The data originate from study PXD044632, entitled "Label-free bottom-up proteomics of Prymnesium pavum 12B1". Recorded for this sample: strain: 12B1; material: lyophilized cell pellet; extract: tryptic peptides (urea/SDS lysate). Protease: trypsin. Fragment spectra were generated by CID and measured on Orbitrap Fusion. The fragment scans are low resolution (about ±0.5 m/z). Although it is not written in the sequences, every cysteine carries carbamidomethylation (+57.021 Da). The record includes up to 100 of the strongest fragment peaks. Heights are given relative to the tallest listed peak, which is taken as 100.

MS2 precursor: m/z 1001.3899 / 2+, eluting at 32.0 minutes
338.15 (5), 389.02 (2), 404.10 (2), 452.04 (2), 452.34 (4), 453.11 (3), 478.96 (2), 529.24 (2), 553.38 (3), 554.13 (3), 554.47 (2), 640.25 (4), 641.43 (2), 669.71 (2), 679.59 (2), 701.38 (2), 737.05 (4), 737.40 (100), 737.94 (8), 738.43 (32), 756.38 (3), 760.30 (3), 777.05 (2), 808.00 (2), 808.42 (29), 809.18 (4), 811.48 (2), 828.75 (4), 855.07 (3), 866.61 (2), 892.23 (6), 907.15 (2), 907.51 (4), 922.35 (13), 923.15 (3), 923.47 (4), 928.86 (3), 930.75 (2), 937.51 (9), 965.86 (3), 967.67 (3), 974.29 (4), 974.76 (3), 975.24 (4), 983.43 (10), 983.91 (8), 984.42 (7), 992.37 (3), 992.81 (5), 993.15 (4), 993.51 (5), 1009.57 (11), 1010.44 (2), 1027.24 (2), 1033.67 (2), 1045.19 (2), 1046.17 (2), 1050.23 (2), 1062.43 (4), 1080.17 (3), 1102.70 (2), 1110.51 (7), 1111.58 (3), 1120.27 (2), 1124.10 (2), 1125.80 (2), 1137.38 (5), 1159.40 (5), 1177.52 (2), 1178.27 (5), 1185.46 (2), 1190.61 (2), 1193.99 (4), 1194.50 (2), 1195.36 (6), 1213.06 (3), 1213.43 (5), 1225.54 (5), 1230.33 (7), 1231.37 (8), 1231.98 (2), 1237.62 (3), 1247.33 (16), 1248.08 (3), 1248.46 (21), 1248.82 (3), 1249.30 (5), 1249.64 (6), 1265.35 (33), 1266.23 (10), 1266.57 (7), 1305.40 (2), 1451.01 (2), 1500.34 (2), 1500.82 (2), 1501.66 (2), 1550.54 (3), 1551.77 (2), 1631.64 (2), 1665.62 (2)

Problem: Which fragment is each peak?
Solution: 338.15 -> y2 +YR, 452.34 -> y3 +N, 553.38 -> y4 +T, 640.25 -> y5 +S, 737.40 -> y6 +P, 808.42 -> y7 +A, 922.35 -> y8 +N, 1009.57 -> y9 +S, 1110.51 -> y10 +T, 1225.54 -> y11 +D, 937.51 -> y17(2+), 892.23 -> b9, 1194.50 -> b12 +TSN, 1265.35 -> b13 +A, 1550.54 -> b16 +PST, 760.30 -> b8-NH3, 975.24 -> b10-H2O, 1062.43 -> b11-H2O, 1247.33 -> b13-H2O, 1248.46 -> b13-NH3, 641.43 -> y5+i, 923.15 -> y8+i, 1010.44 -> y9+i, 1111.58 -> y10+i, 1266.23 -> b13+i

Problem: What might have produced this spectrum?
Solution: GASNGDCDDTSNAPSTNYR
Est. probability: 99%
Alternative assignments: n/a

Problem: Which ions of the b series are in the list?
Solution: b9, b12, b13 and b16.

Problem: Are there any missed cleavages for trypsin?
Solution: Zero.

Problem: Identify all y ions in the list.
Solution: y2, y3, y4, y5, y6, y7, y8, y9, y10, y11 and y17.